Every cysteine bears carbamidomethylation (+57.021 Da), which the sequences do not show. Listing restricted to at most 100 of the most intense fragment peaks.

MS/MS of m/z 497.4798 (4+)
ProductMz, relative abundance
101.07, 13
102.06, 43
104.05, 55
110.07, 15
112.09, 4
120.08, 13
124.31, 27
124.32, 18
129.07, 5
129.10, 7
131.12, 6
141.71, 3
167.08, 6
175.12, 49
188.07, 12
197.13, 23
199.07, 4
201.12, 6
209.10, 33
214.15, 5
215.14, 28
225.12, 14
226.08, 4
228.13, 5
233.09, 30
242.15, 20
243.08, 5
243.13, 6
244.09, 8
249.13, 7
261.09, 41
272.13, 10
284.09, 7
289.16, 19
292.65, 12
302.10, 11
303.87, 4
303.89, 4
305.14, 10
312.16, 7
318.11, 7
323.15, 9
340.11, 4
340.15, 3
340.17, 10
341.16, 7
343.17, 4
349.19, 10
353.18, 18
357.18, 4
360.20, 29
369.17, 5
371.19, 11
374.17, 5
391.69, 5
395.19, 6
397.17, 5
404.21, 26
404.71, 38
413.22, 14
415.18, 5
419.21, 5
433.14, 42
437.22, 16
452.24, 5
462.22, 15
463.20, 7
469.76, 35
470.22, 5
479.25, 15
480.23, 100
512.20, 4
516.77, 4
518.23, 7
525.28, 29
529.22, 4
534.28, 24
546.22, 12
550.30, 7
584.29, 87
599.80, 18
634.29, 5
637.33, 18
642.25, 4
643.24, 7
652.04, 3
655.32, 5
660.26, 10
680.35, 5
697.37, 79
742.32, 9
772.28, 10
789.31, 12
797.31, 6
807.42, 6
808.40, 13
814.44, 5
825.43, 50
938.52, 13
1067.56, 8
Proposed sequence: MEGDLNEMEIQLSHANR
Est. probability: 99%
PTMs: none
Elemental formula: C80H131N25O30S2
Precursor error: -1.7 ppm
Explained intensity: 80%
Bonds covered: 15 of 16
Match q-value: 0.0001
Precursor neutral mass: 1985.890 Da
Residues whose order the peaks leave open: M1-E2
Ions assigned: 175.12 y1, 289.16 y2, 360.20 y3, 249.13 y4 2+, 584.29 y5, 292.65 y5 2+, 697.37 y6, 349.19 y6 2+, 825.43 y7, 413.22 y7 2+, 938.52 y8, 469.76 y8 2+, 1067.56 y9, 534.28 y9 2+, 599.80 y10 2+, 261.09 b2, 318.11 b3, 433.14 b4, 546.22 b5, 660.26 b6, 789.31 b7, 272.13 y2-NH3, 343.17 y3-NH3, 479.25 y4-H2O, 480.23 y4-NH3, 680.35 y6-NH3, 807.42 y7-H2O, 808.40 y7-NH3, 404.21 y7-H2O 2+, 404.71 y7-NH3 2+, 525.28 y9-H2O 2+, 655.32 y11-H2O 2+, 243.08 b2-H2O, 642.25 b6-H2O, 643.24 b6-NH3, 772.28 b7-NH3, 233.09 a2, 518.23 a5, 201.12 int LS, 209.10 int HA, 214.15 int IQ-CO, 215.14 int EI-CO, 225.12 int EI-H2O, 226.08 int NE-H2O, 228.13 int LN, 242.15 int IQ, 243.13 int EI, 244.09 int NE, 284.09 int EGD-H2O, 302.10 int EGD, 323.15 int HAN, 353.18 int EIQ-H2O, 357.18 int LNE, 371.19 int EIQ, 374.17 int MEI, 415.18 int EGDL, 101.07 Q immonium, 102.06 E immonium, 104.05 M immonium, 110.07 H immonium, 112.09 R-NH3 immonium

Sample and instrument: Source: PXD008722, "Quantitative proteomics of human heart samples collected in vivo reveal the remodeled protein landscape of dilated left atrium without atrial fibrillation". The specimen is from Homo sapiens. Experimental condition: material: right atrium biopsy; clinical group: mitral valve regurgitation; fraction: 12. Protein cleavage by trypsin. For these measurements the instrument was Q Exactive and fragmentation was done by HCD.